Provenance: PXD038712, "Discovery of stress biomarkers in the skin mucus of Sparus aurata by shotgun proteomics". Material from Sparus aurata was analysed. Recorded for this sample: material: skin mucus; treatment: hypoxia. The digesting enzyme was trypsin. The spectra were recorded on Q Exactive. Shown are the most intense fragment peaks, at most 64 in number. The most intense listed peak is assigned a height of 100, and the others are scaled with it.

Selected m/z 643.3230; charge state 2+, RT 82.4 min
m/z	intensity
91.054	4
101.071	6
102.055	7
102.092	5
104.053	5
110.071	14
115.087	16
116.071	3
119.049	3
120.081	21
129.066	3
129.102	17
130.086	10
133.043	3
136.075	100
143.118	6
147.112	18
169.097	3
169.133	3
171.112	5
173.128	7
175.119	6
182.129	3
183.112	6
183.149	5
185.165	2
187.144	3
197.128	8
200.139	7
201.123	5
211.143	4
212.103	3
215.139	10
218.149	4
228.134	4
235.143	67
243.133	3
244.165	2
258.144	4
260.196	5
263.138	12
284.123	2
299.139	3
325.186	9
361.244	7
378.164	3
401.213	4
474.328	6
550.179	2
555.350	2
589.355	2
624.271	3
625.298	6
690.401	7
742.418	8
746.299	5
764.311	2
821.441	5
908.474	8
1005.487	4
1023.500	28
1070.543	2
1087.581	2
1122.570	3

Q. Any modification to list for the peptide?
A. None to report.

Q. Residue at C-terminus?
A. Lysine, i.e. K.

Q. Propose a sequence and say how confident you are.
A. {"YVDSMTDLTIK": "99%"}

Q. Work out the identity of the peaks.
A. M immonium = 104.05, y1-H2O = 129.10, y1-NH3 = 130.09, Y immonium = 136.08, y1 = 147.11, LT-CO internal = 187.14, LT-H2O internal = 197.13, LT internal = 215.14, a2 = 235.14, y2 = 260.20, b2 = 263.14, y3 = 361.24, b3 = 378.16, y4 = 474.33, y5 = 589.36, y6 = 690.40, y7 = 821.44, y8 = 908.47, y9-H2O = 1005.49, y9 = 1023.50, y10 = 1122.57

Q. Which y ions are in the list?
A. y1, y2, y3, y4, y5, y6, y7, y8, y9 and y10.

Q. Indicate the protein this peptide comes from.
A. Proteasome 26S subunit, non-ATPase 12 (PSMD12, A0A671ULZ7), residues 132 to 142.

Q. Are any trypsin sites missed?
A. Count: 0.

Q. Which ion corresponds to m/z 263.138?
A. The identity of the m/z 263.138 peak is b2: the first 2 residues (YV), charge 1+.